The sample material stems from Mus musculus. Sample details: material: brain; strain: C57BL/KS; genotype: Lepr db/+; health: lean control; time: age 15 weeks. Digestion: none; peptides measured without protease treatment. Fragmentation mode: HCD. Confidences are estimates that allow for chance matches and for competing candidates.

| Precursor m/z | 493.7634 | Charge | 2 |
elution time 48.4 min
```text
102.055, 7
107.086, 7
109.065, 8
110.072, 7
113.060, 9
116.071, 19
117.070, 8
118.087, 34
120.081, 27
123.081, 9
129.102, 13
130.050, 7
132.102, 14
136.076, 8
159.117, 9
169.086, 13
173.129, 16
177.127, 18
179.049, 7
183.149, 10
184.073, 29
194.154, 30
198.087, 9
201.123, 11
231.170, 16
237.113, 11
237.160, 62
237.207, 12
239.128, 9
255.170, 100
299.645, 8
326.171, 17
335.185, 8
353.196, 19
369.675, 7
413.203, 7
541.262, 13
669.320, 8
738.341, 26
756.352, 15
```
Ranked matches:
* PLDSQGASLV 99%
Modified residues: none | Formula: C42H71N11O16 | Calculated monoisotopic mass: 985.5080 Da | Error: +4.3 ppm | Intensity explained: 22% | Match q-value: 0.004 | Observed mass: 985.512 Da | Stretches of unproven order: P1-D3, G6-A7
Annotation:
```text
102.055, 7 (?)
107.086, 7 (?)
109.065, 8 (?)
110.072, 7 (?)
113.060, 9 (?)
116.071, 19 (?)
117.070, 8 (?)
118.087, 34 (y1)
120.081, 27 (?)
123.081, 9 (?)
129.102, 13 (?)
130.050, 7 (?)
132.102, 14 (?)
136.076, 8 (?)
159.117, 9 (?)
169.086, 13 (?)
173.129, 16 (?)
177.127, 18 (?)
179.049, 7 (?)
183.149, 10 (a2)
184.073, 29 (?)
194.154, 30 (?)
198.087, 9 (?)
201.123, 11 (?)
231.170, 16 (y2)
237.113, 11 (?)
237.160, 62 (?)
237.207, 12 (?)
239.128, 9 (?)
255.170, 100 (?)
299.645, 8 (?)
326.171, 17 (b3)
335.185, 8 (?)
353.196, 19 (?)
369.675, 7 (?)
413.203, 7 (b4)
541.262, 13 (b5)
669.320, 8 (b7)
738.341, 26 (b8-H2O)
756.352, 15 (b8)
```